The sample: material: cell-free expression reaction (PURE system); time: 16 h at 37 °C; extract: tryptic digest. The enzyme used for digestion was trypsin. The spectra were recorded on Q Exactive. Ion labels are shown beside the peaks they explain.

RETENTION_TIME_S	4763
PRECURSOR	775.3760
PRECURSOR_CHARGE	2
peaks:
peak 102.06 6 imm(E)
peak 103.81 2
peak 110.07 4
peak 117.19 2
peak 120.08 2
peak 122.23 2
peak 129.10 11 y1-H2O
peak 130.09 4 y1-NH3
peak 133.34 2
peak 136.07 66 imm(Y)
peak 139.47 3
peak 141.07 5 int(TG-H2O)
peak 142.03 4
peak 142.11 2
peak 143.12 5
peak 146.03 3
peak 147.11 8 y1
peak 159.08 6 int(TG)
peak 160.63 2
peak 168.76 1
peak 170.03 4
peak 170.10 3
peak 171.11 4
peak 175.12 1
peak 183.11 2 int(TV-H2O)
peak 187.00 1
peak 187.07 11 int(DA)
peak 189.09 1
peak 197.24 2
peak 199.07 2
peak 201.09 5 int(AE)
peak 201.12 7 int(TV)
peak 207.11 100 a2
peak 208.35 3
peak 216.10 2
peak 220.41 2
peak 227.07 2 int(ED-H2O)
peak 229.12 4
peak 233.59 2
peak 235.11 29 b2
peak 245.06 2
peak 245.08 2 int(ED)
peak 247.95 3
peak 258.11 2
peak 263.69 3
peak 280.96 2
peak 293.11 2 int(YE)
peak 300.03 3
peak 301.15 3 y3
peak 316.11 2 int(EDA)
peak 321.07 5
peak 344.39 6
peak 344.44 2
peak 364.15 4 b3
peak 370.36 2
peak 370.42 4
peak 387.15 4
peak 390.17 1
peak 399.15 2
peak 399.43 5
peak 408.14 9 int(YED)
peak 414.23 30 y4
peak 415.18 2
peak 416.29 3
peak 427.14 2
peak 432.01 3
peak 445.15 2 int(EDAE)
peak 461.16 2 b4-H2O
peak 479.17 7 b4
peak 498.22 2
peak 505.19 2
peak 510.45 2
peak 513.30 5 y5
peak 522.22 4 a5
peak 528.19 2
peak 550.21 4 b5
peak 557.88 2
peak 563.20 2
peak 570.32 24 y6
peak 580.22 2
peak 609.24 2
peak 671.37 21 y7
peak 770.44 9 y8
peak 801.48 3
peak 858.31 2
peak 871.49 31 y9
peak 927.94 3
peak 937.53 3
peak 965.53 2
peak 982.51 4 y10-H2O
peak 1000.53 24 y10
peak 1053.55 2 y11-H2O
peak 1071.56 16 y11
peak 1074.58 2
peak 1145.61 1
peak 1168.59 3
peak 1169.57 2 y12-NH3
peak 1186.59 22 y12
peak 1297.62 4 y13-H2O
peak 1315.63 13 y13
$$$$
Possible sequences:
1. AYEDAETVTGVIN[Ammonia-loss]GK | leaning, 70%